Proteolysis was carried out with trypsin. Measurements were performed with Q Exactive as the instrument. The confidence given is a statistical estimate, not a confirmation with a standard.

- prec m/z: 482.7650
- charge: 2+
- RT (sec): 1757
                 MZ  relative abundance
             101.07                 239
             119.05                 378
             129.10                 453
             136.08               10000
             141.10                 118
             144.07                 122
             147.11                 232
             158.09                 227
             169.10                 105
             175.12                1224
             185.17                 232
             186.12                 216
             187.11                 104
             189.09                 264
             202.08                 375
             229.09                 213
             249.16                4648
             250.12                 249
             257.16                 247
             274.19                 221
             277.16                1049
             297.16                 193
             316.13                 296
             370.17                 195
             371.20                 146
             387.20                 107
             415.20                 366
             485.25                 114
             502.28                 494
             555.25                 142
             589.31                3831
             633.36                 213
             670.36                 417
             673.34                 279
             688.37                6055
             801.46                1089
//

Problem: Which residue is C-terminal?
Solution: R, that is, arginine.

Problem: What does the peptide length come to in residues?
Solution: Length: 8 residues.

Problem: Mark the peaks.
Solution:
y1+	175.12
y2+	274.19
y4+	502.28
y5+	589.31
y6+	688.37
y7+	801.46
b2+	277.16
y1-NH3+	158.09
y2-NH3+	257.16
y3-NH3+	371.20
y4-NH3+	485.25
y6-H2O+	670.36
a2+	249.16
int(VS-H2O)	169.10
int(VS)	187.11
int(SN)	202.08
int(NN)	229.09
int(SNN)	316.13
int(VSNN)	415.20
imm(Y)	136.08

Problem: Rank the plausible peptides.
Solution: YLVSNNVR, 99%

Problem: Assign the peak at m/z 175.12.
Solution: At m/z 175.12: y1+, corresponding to the last residue (R), charge 1+.

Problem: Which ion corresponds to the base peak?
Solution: At m/z 136.08 the ion is imm(Y), which denotes the immonium ion of tyrosine.

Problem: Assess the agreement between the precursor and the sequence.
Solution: From the calculated m/z, 482.7642, an error of +1.7 ppm follows.

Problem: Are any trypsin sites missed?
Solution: The peptide contains none.